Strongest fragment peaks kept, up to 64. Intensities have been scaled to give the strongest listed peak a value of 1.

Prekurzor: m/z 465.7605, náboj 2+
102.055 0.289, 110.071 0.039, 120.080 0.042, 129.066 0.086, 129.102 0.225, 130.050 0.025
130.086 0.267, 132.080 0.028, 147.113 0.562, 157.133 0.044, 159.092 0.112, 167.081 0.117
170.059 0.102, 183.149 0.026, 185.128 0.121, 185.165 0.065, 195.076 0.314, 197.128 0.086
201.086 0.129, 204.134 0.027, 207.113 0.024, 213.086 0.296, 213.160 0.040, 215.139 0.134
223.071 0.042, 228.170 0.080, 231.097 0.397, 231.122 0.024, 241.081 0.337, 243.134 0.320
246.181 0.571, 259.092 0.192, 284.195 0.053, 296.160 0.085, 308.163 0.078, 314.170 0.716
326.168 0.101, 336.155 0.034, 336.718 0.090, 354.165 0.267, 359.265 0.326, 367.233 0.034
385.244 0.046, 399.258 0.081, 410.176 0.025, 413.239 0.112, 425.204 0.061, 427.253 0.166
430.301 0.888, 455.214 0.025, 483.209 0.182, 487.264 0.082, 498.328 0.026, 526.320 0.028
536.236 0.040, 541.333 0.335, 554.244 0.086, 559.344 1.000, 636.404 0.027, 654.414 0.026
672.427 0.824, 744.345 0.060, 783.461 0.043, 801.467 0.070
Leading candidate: EELEALVK
Assignment confidence: secure
Next best: n/a
PTMs: none
Elemental formula: C41H71N9O15
Calculated mass: 929.5070 Da
Intensity explained: 81%
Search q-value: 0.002
Neutral mass: 929.506 Da
Order not fixed by the main ion series: none
Annotation: 559.344 (y5), 430.301 (y4), 672.427 (y6), 314.170 (internal-LEA), 246.181 (y2), 147.113 (y1), 231.097 (a2), 241.081 (b2-H2O), 541.333 (y5-H2O), 359.265 (y3), 243.134 (internal-EL), 102.055 (a1), 130.086 (y1-NH3), 354.165 (b3-H2O), 129.102 (y1-H2O), 259.092 (b2), 483.209 (b4-H2O), 427.253 (internal-LEAL), 215.139 (internal-EL-CO), 201.086 (internal-EA), 185.128 (internal-AL), 413.239 (internal-EALV), 336.718 (y6^2), 554.244 (b5-H2O), 296.160 (internal-LEA-H2O), 228.170 (y2-H2O), 801.467 (y7), 185.165 (internal-LV-CO), 284.195 (internal-ALV), 157.133 (internal-AL-CO), 783.461 (y7-H2O), 213.160 (internal-LV), 654.414 (y6-H2O)

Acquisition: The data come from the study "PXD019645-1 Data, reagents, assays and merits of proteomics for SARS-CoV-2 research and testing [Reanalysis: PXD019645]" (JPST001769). The digesting enzyme was trypsin. Recorded on Orbitrap Fusion Lumos.